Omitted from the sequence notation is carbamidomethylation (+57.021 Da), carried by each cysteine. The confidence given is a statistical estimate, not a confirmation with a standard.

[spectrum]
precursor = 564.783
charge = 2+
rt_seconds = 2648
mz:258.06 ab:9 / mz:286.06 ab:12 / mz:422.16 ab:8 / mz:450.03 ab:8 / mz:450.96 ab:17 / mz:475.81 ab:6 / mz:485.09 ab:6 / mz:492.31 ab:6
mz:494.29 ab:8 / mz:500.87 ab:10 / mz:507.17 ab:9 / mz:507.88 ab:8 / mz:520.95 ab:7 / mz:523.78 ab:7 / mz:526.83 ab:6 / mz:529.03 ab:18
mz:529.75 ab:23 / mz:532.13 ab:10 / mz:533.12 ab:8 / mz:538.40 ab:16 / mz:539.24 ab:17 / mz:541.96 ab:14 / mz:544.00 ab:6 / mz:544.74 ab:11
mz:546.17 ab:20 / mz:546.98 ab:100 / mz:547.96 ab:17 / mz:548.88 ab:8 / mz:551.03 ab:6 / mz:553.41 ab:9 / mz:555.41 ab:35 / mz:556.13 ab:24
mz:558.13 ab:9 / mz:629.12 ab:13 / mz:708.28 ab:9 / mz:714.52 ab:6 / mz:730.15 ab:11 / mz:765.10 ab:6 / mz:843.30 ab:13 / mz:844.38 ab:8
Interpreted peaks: 558.13: y5+; 629.12: y6+ +A; 730.15: y7+ +T; 843.30: y8+ +L; 422.16: y8++; 286.06: b2+ +WV; 258.06: a2+; 555.41: precursor-H2O++; 844.38: y8+ isotope
Best candidate: WVLTAGHCGK
Confidence in the match: 99%
PTMs: only the fixed ones
Formula: C50H77N15O13S
Explained intensity: 22%
Neutral mass: 1127.551 Da
Residues whose order the peaks leave open: W1-V2, G6-K10

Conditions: Taxonomy: Pieris rapae rapae. The study characterizes the sperm proteome of the Cabbage White butterfly, comparing fertilizing eupyrene sperm with anucleate apyrene sperm. Sperm morphs were separated by panning from wild-caught adult males, pooled three males per biological replicate (six per morph), and analyzed label-free with technical replicates. The protease here was trypsin. Spectra from Orbitrap Fusion Lumos, fragmentation method CID. Fragment tolerance: 0.5 m/z.